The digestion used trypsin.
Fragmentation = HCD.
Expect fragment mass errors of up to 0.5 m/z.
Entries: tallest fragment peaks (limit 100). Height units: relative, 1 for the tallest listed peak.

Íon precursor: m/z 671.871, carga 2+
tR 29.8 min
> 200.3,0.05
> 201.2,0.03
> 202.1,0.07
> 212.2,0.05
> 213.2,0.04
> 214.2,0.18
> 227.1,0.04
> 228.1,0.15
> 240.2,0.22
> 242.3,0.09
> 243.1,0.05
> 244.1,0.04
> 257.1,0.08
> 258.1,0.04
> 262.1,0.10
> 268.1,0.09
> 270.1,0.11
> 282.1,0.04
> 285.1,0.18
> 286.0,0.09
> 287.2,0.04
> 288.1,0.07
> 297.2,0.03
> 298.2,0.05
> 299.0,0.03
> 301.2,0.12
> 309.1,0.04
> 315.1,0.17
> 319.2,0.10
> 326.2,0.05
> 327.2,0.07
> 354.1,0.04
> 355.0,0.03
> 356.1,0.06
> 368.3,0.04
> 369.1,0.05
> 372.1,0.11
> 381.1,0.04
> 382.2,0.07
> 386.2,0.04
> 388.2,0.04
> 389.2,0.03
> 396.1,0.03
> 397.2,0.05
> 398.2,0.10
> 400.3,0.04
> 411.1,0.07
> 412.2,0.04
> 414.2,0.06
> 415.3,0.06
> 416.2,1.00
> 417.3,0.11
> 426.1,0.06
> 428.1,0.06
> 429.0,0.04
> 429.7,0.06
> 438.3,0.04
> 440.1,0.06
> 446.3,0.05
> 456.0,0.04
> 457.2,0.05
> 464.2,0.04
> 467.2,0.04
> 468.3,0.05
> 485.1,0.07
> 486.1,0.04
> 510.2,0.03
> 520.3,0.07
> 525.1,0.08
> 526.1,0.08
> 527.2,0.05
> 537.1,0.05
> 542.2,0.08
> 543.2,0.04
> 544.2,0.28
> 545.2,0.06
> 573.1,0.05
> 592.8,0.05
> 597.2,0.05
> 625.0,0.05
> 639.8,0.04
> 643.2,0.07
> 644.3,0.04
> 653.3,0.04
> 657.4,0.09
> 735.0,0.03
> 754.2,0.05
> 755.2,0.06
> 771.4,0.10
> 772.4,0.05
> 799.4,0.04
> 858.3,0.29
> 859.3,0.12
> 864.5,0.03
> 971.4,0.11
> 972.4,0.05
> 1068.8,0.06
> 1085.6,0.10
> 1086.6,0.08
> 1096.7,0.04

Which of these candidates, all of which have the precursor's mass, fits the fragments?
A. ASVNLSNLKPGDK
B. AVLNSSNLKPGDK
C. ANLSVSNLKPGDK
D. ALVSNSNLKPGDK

A, which is ASVNLSNLKPGDK. The b and y ions that match come to 19 for A, 13 for B, 13 for C and 13 for D.

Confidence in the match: 99%
Annotation: 262.1 (y2), 319.2 (y3), 416.2 (y4), 544.2 (y5), 657.4 (y6), 771.4 (y7), 858.3 (y8), 971.4 (y9), 1085.6 (y10), 258.1 (b3), 372.1 (b4), 799.4 (b8), 301.2 (y3-H2O), 398.2 (y4-H2O), 240.2 (b3-H2O), 354.1 (b4-H2O), 467.2 (b5-H2O), 468.3 (b5-NH3), 457.2 (a5), 417.3 (y4 isotope), 545.2 (y5 isotope), 772.4 (y7 isotope), 859.3 (y8 isotope), 972.4 (y9 isotope), 1086.6 (y10 isotope)